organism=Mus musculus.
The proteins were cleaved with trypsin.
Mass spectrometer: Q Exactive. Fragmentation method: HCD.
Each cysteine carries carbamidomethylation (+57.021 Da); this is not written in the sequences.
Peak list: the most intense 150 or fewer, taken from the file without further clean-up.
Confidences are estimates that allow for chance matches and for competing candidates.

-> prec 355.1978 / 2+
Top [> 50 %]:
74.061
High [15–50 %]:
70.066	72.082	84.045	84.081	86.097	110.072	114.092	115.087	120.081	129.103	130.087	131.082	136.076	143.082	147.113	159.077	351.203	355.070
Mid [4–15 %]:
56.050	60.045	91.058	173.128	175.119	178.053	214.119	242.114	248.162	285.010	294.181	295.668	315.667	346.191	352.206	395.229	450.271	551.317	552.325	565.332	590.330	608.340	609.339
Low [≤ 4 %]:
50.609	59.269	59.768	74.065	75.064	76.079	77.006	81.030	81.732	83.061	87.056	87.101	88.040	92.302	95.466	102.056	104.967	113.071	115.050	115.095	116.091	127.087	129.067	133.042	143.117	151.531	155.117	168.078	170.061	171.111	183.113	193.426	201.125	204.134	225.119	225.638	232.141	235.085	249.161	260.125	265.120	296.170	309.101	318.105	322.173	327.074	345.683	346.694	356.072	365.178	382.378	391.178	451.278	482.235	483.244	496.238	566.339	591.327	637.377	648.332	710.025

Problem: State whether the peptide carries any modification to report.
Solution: None.

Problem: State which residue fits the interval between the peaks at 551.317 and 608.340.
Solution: A difference of 57.023 is observed; it matches glycine (G), residue mass 57.021.

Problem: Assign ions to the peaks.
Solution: y(1) +K (147.113), y(2) +F (294.181), y(3) +G (351.203), y(4) +V (450.271), y(4)²⁺ (225.638), y(5) +T (551.317), y(6) +G (608.340), b(2) +TG (159.077), b(3) +T (260.125), y(1)-H2O (129.103), y(1)-NH3 (130.087), y(6)-H2O (590.330), y(6)-H2O²⁺ (295.668), b(3)-H2O (242.114), a(1) (74.061), a(2) (131.082), p-H2O²⁺ (346.191), int. TV-CO (173.128), int. TV-H2O (183.113), int. TV (201.125), imm(V) (72.082), imm(K-NH3) (84.081), imm(F) (120.081), a(1) iso1 (75.064), y(6)-H2O²⁺ iso1 (296.170), p-H2O²⁺ iso1 (346.694), y(3) iso1 (352.206), y(4) iso1 (451.278), y(5) iso1 (552.325), y(6) iso1 (609.339)

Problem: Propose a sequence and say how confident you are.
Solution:
1. TGTVGFK [0.99]

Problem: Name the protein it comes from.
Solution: Ras-related protein Rab-34 (Rab34, Q64008), residues 45 to 51; number of other genes with the same peptide: 1.

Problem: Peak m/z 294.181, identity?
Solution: Ion y(2) is the peak at m/z 294.181: the last 2 residues (FK), charge 1+.

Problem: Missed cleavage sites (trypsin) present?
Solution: Zero.